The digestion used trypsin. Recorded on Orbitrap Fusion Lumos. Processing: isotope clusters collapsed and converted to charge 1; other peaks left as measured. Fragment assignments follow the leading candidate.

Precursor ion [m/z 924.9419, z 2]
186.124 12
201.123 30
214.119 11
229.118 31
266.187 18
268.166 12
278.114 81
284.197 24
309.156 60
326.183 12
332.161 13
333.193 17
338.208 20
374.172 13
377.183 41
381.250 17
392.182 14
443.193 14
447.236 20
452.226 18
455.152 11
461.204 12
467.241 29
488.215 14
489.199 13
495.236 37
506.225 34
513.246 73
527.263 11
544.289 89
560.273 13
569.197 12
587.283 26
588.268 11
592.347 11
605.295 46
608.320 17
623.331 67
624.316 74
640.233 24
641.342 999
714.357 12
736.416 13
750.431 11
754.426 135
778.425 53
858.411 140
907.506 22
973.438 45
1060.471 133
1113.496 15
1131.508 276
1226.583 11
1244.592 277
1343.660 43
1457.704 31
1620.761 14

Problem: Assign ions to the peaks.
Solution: 452.23 is y3+ | 714.36 is y5+ | 858.41 is y7+ | 973.44 is y8+ | 1060.47 is y9+ | 1131.51 is y10+ | 1244.59 is y11+ | 1343.66 is y12+ | 1457.70 is y13+ | 1620.76 is y14+ | 229.12 is b2+ | 392.18 is b3+ | 506.23 is b4+ | 605.30 is b5+ | 1113.50 is y10-H2O+ | 1226.58 is y11-H2O+ | 374.17 is b3-H2O+ | 488.22 is b4-H2O+ | 489.20 is b4-NH3+ | 587.28 is b5-H2O+ | 588.27 is b5-NH3+ | 201.12 is a2+ | 284.20 is int(VIA) | 377.18 is int(VYN)

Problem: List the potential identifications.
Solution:
1) EVYNVIASDGSYVNYR, probability 99%

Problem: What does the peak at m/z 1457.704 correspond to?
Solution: The ion y13+ gives the peak at m/z 1457.704; it corresponds to the last 13 residues (NVIASDGSYVNYR), charge 1+.

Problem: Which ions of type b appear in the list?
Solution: b2, b3, b4 and b5.

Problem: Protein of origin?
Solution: DNA-directed RNA polymerase II subunit RPB1 (RPO21, P04050), residues 1351 to 1366.

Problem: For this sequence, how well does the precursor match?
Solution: Since the calculated m/z is 924.9418, the error works out to +0.1 ppm.